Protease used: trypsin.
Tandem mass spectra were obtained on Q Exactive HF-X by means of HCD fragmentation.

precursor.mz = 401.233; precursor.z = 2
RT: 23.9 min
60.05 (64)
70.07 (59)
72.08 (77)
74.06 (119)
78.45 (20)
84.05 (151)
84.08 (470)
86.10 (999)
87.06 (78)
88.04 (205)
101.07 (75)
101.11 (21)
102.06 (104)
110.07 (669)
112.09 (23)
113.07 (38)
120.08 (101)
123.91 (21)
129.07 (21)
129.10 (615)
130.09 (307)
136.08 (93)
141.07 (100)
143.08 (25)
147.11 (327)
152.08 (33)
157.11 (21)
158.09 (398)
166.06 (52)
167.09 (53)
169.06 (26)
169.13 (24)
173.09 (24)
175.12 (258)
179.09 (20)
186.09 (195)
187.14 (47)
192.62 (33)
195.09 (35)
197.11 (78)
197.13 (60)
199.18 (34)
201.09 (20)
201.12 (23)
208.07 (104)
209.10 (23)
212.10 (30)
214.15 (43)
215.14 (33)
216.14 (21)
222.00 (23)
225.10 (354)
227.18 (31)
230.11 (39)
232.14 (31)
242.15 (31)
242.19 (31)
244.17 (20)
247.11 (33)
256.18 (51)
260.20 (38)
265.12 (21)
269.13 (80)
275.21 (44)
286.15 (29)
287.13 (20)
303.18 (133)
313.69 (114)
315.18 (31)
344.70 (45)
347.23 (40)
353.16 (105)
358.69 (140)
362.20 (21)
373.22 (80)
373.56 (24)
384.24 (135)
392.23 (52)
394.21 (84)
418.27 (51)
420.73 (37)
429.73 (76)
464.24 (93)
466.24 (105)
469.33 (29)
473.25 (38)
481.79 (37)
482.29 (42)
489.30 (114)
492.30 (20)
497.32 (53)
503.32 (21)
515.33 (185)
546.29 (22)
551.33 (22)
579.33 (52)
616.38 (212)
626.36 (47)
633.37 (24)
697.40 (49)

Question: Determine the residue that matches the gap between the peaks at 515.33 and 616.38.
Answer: The two peaks differ by 101.05; this matches threonine (T), residue mass 101.05.

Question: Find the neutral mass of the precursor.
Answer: 800.451 Da, which is the difference m/z − 1.00728 multiplied by 2.

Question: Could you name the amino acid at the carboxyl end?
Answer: Arginine (R).

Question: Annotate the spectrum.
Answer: 86.10 (Imm-L/I); 158.09 (a2); 175.12 (y1); 616.38 (y6); 186.09 (b2); 515.33 (y5); 384.24 (y4-H2O); 303.18 (y3); 74.06 (Imm-T); 269.13 (b3-H2O); 87.06 (a1); 72.08 (Imm-V); 392.23 (precursor-H2O 2+); 232.14 (y2); 286.15 (y3-NH3); 169.06 (b2-NH3); 112.09 (Imm-R-NH3); 157.11 (y1-H2O); 287.13 (b3)

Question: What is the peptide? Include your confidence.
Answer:
#1 NATLVAGR (almost certain, 99%)
Likely also present: SHQLIHAASLK [z=3] - 147.11 (y1); 225.10 (b2); 260.20 (y2); 347.23 (y3); 353.16 (b3); 418.27 (y4); 466.24 (b4); 489.30 (y5); 579.33 (b5); 626.36 (y6)